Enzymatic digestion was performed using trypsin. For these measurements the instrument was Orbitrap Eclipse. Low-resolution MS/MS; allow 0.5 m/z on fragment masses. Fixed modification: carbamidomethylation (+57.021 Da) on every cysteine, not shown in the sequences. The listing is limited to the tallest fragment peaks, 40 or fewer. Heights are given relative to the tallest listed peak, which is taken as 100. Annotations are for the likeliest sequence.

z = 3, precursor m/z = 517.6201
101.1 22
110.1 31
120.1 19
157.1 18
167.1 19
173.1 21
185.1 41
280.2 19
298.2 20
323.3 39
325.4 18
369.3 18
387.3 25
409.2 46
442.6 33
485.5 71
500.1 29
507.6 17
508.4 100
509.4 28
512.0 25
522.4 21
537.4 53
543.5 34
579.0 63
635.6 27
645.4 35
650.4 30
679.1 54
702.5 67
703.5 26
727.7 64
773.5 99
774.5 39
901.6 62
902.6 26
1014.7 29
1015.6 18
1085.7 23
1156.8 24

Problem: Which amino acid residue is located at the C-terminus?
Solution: The residue is arginine (R).

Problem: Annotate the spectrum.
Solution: 409.2 [y3+], 508.4 [y4+], 645.4 [y5+], 323.3 [y5++], 702.5 [y6+], 773.5 [y7+], 387.3 [y7++], 901.6 [y8+], 1014.7 [y9+], 1085.7 [y10+], 543.5 [y10++], 1156.8 [y11+], 579.0 [y11++], 635.6 [y12++], 679.1 [y13++], 727.7 [y14++], 485.5 [y14+++], 537.4 [b6+], 650.4 [b7+], 522.4 [b11++], 157.1 [y1-H2O+], 512.0 [precursor-H2O+++], 110.1 [Imm-H], 120.1 [Imm-F], 509.4 [y4+ M+1], 703.5 [y6+ M+1], 774.5 [y7+ M+1], 902.6 [y8+ M+1], 1015.6 [y9+ M+1]

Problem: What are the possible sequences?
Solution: PPSIAALQAGHVFSR (prob. 0.99)